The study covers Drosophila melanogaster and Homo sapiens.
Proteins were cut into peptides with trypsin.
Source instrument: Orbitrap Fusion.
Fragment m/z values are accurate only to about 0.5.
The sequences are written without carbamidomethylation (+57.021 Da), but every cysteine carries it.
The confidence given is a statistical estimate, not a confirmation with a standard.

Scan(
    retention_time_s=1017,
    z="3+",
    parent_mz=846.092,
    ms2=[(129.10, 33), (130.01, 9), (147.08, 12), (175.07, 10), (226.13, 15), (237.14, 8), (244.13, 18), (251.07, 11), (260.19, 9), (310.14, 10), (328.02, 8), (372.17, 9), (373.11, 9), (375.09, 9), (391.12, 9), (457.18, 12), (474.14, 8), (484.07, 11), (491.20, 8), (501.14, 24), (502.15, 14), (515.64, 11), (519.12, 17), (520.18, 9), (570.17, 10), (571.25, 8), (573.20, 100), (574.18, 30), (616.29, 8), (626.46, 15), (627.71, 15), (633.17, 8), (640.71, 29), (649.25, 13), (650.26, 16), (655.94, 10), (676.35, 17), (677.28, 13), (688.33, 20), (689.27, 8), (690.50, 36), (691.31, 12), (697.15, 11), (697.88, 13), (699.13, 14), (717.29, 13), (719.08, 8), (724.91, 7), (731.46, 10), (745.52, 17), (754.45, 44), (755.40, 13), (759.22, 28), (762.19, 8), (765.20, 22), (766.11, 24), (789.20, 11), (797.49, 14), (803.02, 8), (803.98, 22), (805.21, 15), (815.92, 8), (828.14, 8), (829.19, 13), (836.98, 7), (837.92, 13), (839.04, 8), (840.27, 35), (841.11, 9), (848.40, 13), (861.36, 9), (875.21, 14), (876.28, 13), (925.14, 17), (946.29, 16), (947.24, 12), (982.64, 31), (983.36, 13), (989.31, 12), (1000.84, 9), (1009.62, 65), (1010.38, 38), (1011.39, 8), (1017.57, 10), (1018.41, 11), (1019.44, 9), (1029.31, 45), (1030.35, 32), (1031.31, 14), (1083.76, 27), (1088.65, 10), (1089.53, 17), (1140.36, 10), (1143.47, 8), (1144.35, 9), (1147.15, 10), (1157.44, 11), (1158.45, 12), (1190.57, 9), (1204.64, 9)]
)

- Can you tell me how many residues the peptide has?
  21 residues in total.

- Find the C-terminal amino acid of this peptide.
  Arginine, i.e. R.

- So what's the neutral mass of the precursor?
  Multiplying (m/z − 1.00728) by 3 gives a neutral mass of 2535.254 Da.

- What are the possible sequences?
  - KDKFPNYLHHVQPEDDPLSTR - 99%

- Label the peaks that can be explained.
  y1 at 175.07 | b2 at 244.13 | b4^2 at 260.19 | b3 at 372.17 | a4 at 491.20 | b4-H2O at 501.14 | b4 at 519.12 | y5 at 573.20 | y5 M+1 at 574.18 | b5 at 616.29 | b10^2 at 640.71 | y6 at 688.33 | y6 M+1 at 689.27 | b11^2 at 690.50 | y12^2 at 697.15 | b12^2 at 754.45 | b13^2 at 803.02 | parent-H2O^3 at 840.27 | b15^2 at 925.14 | b16^2 at 982.64 | y17^2 at 1009.62 | y9 at 1029.31 | y9 M+1 at 1030.35 | b9 at 1143.47 | y19^2 at 1147.15 | y10 at 1157.44 | y20^2 at 1204.64